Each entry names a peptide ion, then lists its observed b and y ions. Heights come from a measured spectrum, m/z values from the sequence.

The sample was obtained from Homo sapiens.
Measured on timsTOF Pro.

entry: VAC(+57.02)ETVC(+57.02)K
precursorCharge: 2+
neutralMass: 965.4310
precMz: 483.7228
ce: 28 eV
peaks:
  307.143: 0.56  # y2+
  406.212: 0.34  # y3+
  507.260: 1.00  # y4+
  561.234: 0.12  # b5+
  636.302: 0.35  # y5+
  660.302: 0.55  # b6+
  796.333: 0.49  # y6+
  867.370: 0.52  # y7+

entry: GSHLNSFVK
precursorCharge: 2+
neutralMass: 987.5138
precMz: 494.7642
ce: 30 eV
peaks:
  246.181: 0.41  # y2+
  282.120: 1.00  # b3+
  395.204: 0.65  # b4+
  480.282: 0.43  # y4+
  596.279: 0.41  # b6+
  707.409: 0.48  # y6+
  743.347: 0.38  # b7+
  842.416: 0.28  # b8+

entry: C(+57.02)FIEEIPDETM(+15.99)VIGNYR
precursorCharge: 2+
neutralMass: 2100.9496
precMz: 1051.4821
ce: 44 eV
peaks:
  308.106: 0.88  # b2+
  338.182: 0.59  # y2+
  421.190: 0.59  # b3+
  509.247: 0.47  # y4+
  550.233: 0.61  # b4+
  622.331: 0.31  # y5+
  679.276: 0.39  # b5+
  721.399: 0.50  # y6+
  792.360: 1.00  # b6+
  969.482: 0.21  # y8+
  1310.604: 0.35  # y11+
  1423.689: 0.07  # y12+

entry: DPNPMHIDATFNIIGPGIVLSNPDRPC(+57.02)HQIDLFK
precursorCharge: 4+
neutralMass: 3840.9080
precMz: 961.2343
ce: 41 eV
peaks:
  294.181: 0.72  # y2+
  522.292: 0.54  # y4+
  546.743: 0.30  # b10++
  555.223: 0.49  # b5+
  620.277: 0.36  # b11++
  657.343: 0.87  # y10++
  677.298: 0.52  # b12++
  733.840: 0.64  # b13++
  763.435: 0.56  # y6+
  790.382: 0.43  # b14++
  820.404: 0.50  # y13++
  863.920: 0.05  # y14++
  920.462: 0.89  # y15++
  991.430: 0.67  # b9+
  1055.049: 1.00  # y18++
  1092.478: 0.39  # b10+
  1103.576: 0.41  # y19++
  1132.086: 0.81  # y20++
  1188.628: 0.79  # y21++
  1239.546: 0.33  # b11+
  1375.726: 0.34  # y24++
  1466.673: 0.39  # b13+

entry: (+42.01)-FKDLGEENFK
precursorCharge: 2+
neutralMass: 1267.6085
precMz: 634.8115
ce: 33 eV
peaks:
  318.181: 0.33  # b2+
  408.224: 0.25  # y3+
  433.208: 1.00  # b3+
  537.267: 0.38  # y4+
  546.292: 0.42  # b4+
  723.331: 0.58  # y6+
  836.415: 0.56  # y7+
  951.442: 0.73  # y8+
  975.442: 0.17  # b8+